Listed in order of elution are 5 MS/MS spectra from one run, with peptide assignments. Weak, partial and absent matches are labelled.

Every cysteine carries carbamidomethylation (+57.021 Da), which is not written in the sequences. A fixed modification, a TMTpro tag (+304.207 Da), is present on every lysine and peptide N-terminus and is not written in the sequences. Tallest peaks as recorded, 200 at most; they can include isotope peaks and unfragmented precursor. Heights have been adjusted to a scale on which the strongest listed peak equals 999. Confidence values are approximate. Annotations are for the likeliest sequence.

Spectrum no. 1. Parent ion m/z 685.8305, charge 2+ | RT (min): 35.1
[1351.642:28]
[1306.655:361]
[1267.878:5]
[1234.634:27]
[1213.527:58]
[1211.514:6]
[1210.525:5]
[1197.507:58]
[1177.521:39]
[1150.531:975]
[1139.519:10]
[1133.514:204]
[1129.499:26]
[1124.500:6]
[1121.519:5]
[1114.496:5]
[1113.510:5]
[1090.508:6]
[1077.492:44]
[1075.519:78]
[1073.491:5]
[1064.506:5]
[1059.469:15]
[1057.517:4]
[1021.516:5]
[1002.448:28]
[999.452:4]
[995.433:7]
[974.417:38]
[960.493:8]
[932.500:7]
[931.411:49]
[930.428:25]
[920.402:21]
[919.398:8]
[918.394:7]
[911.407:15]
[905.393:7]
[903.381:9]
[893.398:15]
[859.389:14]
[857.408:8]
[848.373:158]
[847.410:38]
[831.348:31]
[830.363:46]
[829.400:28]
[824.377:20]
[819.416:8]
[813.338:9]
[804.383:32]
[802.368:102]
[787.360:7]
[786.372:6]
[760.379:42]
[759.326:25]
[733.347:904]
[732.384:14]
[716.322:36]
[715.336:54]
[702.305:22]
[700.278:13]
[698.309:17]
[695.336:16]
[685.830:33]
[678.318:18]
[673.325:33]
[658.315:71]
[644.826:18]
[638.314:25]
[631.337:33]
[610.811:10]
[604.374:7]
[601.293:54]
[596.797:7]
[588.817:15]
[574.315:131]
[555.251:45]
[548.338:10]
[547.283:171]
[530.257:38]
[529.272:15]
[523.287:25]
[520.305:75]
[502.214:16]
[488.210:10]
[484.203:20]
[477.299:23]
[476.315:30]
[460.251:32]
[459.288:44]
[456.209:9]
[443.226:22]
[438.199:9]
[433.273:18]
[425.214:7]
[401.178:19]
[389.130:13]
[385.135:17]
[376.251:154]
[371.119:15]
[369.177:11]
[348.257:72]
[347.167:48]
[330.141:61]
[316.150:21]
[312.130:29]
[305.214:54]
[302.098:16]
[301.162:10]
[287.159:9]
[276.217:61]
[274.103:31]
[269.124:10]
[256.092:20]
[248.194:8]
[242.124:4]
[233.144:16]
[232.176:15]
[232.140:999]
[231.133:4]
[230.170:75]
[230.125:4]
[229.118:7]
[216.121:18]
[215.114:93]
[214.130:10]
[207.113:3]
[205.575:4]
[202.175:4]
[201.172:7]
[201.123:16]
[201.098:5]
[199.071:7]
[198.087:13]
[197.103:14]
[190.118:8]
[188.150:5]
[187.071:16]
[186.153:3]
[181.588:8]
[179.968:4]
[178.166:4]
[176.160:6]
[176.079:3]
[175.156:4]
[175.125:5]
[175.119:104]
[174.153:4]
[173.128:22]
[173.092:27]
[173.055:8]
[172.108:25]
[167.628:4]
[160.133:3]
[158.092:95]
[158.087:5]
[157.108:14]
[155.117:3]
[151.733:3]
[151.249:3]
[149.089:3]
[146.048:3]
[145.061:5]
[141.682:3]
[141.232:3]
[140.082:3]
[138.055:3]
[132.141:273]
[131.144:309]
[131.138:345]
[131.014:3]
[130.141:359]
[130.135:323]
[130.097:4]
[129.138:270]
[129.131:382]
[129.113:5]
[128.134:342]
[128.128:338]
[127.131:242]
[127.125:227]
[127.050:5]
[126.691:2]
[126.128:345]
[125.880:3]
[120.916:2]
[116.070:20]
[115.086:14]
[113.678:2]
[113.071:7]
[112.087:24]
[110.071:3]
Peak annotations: y1 +R at 175.119; y2 +G at 232.140; y3 +D at 347.167; y5 +VT at 547.283; y7 +GE at 733.347; b3 +M[Oxidation]EG at 638.314; b4 +G at 695.336; b5 +E at 824.377; b8 +VTD at 1139.519; y1-H2O at 157.108; y1-NH3 at 158.092; y2-H2O at 214.130; y2-NH3 at 215.114; y3-NH3 at 330.141; y5-H2O at 529.272; y5-NH3 at 530.257; y6-H2O at 658.315; y7-H2O at 715.336; y7-NH3 at 716.322; b3-CH4SO at 574.315; b4-CH4SO at 631.337; b5-CH4SO at 760.379; b7-CH4SO at 960.493; b8-CH4SO at 1075.519; b8-H2O at 1121.519; parent 2+ at 685.830; internal-TDG-H2O at 256.092; internal-TDG at 274.103; internal-VTD at 316.150; immonium R-NH3 at 112.087; immonium R at 129.113; tag ion at 305.214; reporter at 126.128; reporter at 127.125; reporter at 127.131; reporter at 128.128; reporter at 128.134; reporter at 129.131; reporter at 129.138; reporter at 130.135; reporter at 130.141; reporter at 131.138; reporter at 131.144; reporter at 132.141; y2 isotope at 233.144
Leading candidate: M[Oxidation]EGGEVTDGR 0.60; M[Oxidation]EGGEVTGDR 0.15
The order of two neighbouring residues is in doubt.

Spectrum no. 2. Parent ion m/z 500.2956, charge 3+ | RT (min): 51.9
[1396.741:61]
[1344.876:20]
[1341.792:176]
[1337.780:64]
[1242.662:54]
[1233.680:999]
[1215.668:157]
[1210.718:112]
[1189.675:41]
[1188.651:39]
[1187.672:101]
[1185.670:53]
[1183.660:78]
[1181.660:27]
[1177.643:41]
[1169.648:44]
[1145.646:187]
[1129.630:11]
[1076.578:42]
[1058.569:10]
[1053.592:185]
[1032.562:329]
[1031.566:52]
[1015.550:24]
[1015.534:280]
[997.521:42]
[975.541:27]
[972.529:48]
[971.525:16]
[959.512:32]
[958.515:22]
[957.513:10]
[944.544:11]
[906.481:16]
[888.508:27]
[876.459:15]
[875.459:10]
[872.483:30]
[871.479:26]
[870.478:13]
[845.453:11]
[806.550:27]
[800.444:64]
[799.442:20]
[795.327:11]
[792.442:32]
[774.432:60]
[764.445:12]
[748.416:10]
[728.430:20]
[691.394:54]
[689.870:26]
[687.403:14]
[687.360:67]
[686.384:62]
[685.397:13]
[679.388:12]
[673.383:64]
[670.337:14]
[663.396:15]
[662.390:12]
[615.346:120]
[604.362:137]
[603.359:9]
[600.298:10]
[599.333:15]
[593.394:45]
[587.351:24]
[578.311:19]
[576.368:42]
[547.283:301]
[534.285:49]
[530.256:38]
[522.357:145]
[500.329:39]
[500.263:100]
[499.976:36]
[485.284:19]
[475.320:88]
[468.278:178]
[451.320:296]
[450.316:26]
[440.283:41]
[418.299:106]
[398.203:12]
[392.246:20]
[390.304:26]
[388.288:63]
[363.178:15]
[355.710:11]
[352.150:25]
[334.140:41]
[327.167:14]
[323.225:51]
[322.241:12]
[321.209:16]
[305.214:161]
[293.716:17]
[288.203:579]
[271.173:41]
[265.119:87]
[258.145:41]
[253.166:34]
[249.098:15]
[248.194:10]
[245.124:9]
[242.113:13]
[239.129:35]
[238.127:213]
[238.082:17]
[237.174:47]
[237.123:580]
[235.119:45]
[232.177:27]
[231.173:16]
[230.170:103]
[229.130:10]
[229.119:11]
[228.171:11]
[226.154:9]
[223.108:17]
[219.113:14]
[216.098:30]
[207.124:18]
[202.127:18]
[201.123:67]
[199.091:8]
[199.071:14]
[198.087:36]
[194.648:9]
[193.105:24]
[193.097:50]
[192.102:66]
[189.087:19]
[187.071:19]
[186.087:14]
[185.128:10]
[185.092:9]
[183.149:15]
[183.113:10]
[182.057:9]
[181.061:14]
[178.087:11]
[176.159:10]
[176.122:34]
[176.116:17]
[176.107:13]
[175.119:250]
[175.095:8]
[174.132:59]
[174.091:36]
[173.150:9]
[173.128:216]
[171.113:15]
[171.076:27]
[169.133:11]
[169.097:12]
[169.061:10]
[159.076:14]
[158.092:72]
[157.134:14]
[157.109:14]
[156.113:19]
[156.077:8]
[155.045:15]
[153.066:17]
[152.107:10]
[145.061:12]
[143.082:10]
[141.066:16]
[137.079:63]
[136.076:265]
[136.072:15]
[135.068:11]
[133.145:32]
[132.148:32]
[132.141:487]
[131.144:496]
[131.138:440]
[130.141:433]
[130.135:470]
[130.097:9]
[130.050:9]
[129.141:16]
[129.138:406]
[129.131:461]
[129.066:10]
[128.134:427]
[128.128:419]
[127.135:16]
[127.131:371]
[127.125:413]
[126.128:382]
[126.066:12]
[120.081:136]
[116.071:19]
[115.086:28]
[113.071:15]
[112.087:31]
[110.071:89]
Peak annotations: y1 +K at 451.320; y2 +A at 522.357; y3 +A at 593.394; b1 +L at 418.299; b2 +G at 475.320; b3 +E at 604.362; b4 +S at 691.394; b5 +T at 792.442; b6 +N at 906.481; y2-NH3 2+ at 253.166; b4-H2O at 673.383; b5-H2O at 774.432; b7-H2O at 959.512; a1 at 390.304; a3 at 576.368; a4 at 663.396; a5 at 764.445; tag ion at 305.214; reporter at 126.128; reporter at 127.125; reporter at 127.131; reporter at 127.135; reporter at 128.128; reporter at 128.134; reporter at 129.131; reporter at 129.138; reporter at 129.141; reporter at 130.135; reporter at 130.141; reporter at 131.138; reporter at 131.144; reporter at 132.141; reporter at 132.148; reporter at 133.145
Leading candidate: LGESTNAAK 0.90
Modified residues: only the fixed ones | Calculated mass: 1497.8648 Da | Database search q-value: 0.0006

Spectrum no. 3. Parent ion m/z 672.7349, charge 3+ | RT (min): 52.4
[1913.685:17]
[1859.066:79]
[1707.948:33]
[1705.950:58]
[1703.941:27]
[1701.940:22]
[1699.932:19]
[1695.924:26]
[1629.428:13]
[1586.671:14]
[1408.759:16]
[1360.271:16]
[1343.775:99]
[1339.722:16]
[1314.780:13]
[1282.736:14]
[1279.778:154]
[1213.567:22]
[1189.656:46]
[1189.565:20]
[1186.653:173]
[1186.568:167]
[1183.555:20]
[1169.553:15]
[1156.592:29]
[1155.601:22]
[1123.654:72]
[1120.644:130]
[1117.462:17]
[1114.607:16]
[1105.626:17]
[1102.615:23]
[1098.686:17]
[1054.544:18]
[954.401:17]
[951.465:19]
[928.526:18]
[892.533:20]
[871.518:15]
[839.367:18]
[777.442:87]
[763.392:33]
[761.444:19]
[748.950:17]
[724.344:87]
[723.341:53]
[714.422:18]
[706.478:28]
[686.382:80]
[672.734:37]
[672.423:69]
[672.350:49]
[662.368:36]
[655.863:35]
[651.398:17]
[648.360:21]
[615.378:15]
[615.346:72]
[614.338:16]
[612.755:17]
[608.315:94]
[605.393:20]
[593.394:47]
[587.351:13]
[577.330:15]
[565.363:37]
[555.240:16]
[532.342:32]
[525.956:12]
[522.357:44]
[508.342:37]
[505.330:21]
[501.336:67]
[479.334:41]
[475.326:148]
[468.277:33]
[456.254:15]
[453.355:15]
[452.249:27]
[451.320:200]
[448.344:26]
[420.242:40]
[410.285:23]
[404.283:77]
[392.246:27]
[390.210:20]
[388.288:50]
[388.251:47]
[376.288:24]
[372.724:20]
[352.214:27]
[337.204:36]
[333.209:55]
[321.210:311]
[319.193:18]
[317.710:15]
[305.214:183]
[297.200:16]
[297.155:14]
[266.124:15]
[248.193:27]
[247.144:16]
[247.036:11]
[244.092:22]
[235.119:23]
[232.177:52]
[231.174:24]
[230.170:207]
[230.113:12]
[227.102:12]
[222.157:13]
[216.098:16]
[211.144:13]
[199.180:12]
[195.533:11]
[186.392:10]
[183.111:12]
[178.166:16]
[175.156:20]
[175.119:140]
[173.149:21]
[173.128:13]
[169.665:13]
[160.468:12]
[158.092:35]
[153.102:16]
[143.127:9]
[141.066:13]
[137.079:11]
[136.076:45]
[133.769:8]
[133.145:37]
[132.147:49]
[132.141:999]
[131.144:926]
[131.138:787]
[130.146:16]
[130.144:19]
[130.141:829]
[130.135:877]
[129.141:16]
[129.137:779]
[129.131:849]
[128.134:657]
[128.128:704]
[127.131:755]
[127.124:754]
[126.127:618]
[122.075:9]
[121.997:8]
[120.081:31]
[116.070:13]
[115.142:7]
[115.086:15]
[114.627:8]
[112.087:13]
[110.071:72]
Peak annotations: y1 +K at 451.320; y2 +A at 522.357; y3 +A at 593.394; y3 2+ at 297.200; y4 +L at 706.478; y9 2+ at 748.950; b1 +S at 392.246; b3 +QG at 577.330; b4 +A at 648.360; b5 +D at 763.392; b7 2+ +KD at 655.863; y2-NH3 at 505.330; parent 3+ at 672.734; tag ion at 305.214; reporter at 126.127; reporter at 127.124; reporter at 127.131; reporter at 128.128; reporter at 128.134; reporter at 129.131; reporter at 129.137; reporter at 129.141; reporter at 130.135; reporter at 130.141; reporter at 130.144; reporter at 130.146; reporter at 131.138; reporter at 131.144; reporter at 132.141; reporter at 132.147; reporter at 133.145
Leading candidate: SQGADKDLAAK 0.90
Modified residues: only the fixed ones | Calculated mass: 2015.1833 Da | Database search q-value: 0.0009

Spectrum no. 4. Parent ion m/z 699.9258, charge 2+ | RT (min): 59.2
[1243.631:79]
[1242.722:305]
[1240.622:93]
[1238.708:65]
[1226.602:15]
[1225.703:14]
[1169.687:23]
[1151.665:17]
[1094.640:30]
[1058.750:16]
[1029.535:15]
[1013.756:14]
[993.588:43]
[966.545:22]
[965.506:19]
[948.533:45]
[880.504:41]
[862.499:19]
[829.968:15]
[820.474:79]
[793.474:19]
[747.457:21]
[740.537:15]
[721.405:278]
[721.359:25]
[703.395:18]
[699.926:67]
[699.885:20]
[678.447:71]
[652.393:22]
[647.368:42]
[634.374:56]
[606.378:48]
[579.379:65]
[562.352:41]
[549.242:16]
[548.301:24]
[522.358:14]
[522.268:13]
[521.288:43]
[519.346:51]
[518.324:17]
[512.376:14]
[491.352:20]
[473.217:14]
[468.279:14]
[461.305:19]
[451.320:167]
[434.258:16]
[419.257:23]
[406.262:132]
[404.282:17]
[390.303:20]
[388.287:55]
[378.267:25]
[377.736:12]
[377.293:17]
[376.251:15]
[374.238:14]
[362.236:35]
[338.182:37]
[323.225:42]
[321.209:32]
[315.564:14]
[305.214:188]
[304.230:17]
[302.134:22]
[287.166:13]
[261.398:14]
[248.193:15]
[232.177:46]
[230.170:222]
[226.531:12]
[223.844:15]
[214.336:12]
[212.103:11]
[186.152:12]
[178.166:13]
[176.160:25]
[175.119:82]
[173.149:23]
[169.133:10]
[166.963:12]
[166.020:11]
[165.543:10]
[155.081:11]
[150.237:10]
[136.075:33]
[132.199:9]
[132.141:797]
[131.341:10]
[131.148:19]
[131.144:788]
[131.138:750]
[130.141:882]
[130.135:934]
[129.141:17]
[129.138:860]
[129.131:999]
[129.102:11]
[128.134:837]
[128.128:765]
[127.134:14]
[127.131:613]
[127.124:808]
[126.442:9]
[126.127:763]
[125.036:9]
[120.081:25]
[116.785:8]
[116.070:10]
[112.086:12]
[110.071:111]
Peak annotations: y1 +K at 451.320; y2 +Q at 579.379; y3 +V at 678.447; y4 +D at 793.474; y5 +S at 880.504; y6 +L at 993.588; b1 +T at 406.262; b2 +L at 519.346; b3 +S at 606.378; b4 +D at 721.405; b5 +V at 820.474; b6 +Q at 948.533; y2-NH3 at 562.352; y5-H2O at 862.499; b4-H2O at 703.395; a1 at 378.267; a2 at 491.352; parent 2+ at 699.926; internal-SDV at 302.134; tag ion at 305.214; reporter at 126.127; reporter at 127.124; reporter at 127.131; reporter at 127.134; reporter at 128.128; reporter at 128.134; reporter at 129.131; reporter at 129.138; reporter at 129.141; reporter at 130.135; reporter at 130.141; reporter at 131.138; reporter at 131.144; reporter at 131.148; reporter at 132.141
Leading candidate: TLSDVQK 0.99
Modified residues: only the fixed ones | Calculated mass: 1397.8375 Da | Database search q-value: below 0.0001

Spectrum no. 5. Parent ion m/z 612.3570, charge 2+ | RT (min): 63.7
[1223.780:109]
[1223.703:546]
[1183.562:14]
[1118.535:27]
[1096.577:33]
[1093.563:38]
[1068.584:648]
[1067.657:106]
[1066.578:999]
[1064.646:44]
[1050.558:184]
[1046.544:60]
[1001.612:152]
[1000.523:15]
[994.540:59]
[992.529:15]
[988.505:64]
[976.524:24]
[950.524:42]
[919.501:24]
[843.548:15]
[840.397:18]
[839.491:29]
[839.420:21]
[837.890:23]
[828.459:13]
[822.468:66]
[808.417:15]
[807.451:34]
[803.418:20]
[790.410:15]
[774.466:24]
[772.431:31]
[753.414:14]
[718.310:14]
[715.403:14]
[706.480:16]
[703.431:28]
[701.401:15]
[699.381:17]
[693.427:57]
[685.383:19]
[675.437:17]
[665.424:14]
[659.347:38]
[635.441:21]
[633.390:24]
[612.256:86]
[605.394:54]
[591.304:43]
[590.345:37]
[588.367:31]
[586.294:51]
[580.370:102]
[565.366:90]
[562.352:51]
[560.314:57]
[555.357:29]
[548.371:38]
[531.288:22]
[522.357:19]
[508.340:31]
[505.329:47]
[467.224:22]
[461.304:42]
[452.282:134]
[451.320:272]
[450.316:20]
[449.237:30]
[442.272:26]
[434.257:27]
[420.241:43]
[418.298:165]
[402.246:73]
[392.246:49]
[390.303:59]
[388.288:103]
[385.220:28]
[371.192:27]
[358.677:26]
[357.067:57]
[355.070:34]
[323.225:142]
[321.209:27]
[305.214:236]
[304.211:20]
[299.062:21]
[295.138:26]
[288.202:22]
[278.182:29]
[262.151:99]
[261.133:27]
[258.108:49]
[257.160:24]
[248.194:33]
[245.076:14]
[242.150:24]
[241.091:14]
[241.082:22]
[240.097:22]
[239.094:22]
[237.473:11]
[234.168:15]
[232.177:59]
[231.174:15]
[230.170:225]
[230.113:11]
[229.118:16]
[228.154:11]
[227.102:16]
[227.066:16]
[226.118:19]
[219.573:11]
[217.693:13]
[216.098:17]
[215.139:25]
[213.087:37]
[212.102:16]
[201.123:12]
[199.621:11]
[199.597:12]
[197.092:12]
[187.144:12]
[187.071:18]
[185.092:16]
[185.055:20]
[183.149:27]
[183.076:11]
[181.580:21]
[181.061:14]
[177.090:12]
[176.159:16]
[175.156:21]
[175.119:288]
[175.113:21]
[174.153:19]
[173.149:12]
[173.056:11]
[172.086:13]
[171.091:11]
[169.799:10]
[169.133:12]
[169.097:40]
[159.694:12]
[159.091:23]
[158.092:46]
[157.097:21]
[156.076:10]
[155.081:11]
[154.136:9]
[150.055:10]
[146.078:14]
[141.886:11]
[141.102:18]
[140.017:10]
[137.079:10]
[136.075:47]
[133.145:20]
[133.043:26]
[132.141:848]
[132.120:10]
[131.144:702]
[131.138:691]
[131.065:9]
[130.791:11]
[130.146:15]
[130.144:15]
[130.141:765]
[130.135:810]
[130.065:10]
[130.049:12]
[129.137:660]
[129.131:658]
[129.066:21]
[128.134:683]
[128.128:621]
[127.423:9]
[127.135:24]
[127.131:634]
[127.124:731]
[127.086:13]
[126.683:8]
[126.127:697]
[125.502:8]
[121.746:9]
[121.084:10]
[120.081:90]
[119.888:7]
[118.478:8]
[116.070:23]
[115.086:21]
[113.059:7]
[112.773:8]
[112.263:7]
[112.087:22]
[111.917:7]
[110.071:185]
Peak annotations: y1 +R at 175.119; y3 +QV at 402.246; y4 +E at 531.288; y5 +Q at 659.347; y6 +I at 772.431; b1 +F at 452.282; b2 +I at 565.366; b3 +Q at 693.427; b4 +E at 822.468; b5 +Q at 950.524; y1-NH3 at 158.092; y2-NH3 at 257.160; y3-NH3 at 385.220; a3 at 665.424; parent at 1223.703; immonium R-NH3 at 112.087; immonium F at 120.081; tag ion at 305.214; reporter at 126.127; reporter at 127.124; reporter at 127.131; reporter at 127.135; reporter at 128.128; reporter at 128.134; reporter at 129.131; reporter at 129.137; reporter at 130.135; reporter at 130.141; reporter at 130.144; reporter at 130.146; reporter at 131.138; reporter at 131.144; reporter at 132.141; reporter at 133.145; immonium F isotope at 121.084
Leading candidate: FIQEQVR 0.90
Modified residues: only the fixed ones | Calculated mass: 1222.6995 Da | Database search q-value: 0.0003

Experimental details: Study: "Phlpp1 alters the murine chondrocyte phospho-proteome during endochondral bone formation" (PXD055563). The sample analysed here came from Mus musculus. Experimental condition: material: chondrocytes; extract: total protein (unenriched); fraction: 06. Cleaved with trypsin. Data were collected on Orbitrap Fusion Lumos.